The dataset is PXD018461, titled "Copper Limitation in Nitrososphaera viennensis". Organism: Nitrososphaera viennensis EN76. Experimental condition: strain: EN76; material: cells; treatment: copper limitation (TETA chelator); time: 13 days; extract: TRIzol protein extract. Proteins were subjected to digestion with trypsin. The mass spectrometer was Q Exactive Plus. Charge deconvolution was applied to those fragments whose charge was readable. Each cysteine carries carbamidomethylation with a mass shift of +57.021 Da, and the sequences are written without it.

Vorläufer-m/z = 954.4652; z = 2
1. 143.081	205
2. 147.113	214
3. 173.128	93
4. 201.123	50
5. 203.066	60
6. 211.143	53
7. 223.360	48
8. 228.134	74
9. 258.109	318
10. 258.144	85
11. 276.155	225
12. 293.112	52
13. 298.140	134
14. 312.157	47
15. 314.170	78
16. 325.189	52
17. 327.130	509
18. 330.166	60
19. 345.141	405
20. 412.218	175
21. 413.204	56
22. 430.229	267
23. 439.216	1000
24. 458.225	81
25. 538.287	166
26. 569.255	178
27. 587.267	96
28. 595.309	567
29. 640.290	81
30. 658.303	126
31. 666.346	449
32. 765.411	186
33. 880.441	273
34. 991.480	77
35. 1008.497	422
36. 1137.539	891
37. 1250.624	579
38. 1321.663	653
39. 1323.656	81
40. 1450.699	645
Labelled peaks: 147.113 y1 | 276.155 y2 | 439.216 y3 | 538.287 y4 | 595.309 y5 | 666.346 y6 | 765.411 y7 | 880.441 y8 | 1008.497 y9 | 1137.539 y10 | 1250.624 y11 | 1321.663 y12 | 1450.699 y13 | 143.081 b2 | 258.109 b3 | 345.141 b4 | 458.225 b5 | 587.267 b6 | 658.303 b7 | 258.144 y2-H2O | 991.480 y9-NH3 | 327.130 b4-H2O | 569.255 b6-H2O | 640.290 b7-H2O | 430.229 a5 | 173.128 int(SI-CO) | 201.123 int(SI) | 203.066 int(DS) | 228.134 int(VAG) | 293.112 int(YE) | 312.157 int(SIE-H2O) | 314.170 int(IEA) | 330.166 int(SIE)
Leading candidate: AADSIEALEQDVAGVYEK (confidence 0.99)
PTMs: none
Calculated mass: 1906.9160 Da
Error: -0.1 ppm
Cleavages seen: 16 of 17
Source protein: DNA polymerase beta (polX, A0A060HHM4)
Organism: Nitrososphaera viennensis
Measured neutral mass: 1906.916 Da